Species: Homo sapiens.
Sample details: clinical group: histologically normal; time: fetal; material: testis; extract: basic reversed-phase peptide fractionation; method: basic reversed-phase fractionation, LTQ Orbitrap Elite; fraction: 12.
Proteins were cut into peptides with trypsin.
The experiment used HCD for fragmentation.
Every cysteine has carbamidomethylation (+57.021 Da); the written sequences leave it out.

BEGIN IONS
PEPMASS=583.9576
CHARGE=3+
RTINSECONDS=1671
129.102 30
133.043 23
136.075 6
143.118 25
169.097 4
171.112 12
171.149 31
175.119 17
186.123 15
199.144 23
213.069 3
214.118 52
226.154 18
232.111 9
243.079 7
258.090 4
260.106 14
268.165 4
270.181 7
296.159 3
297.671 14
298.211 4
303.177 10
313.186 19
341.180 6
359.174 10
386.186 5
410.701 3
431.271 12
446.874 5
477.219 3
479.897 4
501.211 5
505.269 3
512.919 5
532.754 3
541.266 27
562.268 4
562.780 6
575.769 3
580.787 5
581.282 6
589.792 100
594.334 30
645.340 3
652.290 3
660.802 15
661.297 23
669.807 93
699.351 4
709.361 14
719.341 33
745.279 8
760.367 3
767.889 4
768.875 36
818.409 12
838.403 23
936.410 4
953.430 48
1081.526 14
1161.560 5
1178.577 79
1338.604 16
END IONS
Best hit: [+43.0058]-AVVVCPKDEDYKQR
Conf.: very strong, 99%
Calculated mass: 1748.8516 Da | Matched intensity: 87% | From protein: Heterogeneous nuclear ribonucleoprotein U (HNRNPU, Q00839) | Location: 603-616 | Organism: Homo sapiens | Order taken from the database: none
Fragment annotation:
589.792,y9^2
669.807,y10^2
1178.577,y9
214.118,b2
953.430,y7
768.875,y12^2
719.341,y11^2
171.149,internal VV-CO
594.334,y4
541.266,y8^2
133.043,immonium C(cam)
199.144,internal VV
838.403,y6
661.297,y10-NH3^2
313.186,b3
226.154,internal PK
175.119,y1
1338.604,y10
186.123,a2
660.802,y10-H2O^2
260.106,internal VC
1081.526,y8
297.671,y4^2
709.361,y5
818.409,y13^2
431.271,y3
359.174,internal VVC
303.177,y2
232.111,internal VC-CO
341.180,internal PKD
136.075,immonium Y
581.282,y9-NH3^2
501.211,internal CPKD
1161.560,y9-NH3
512.919,y12^3
580.787,y9-H2O^2
386.186,internal CPK
479.897,y11^3
936.410,y7-NH3
298.211,internal VVV
258.090,internal CP
760.367,y12-NH3^2
410.701,y6-H2O^2
532.754,y8-NH3^2
477.219,y7^2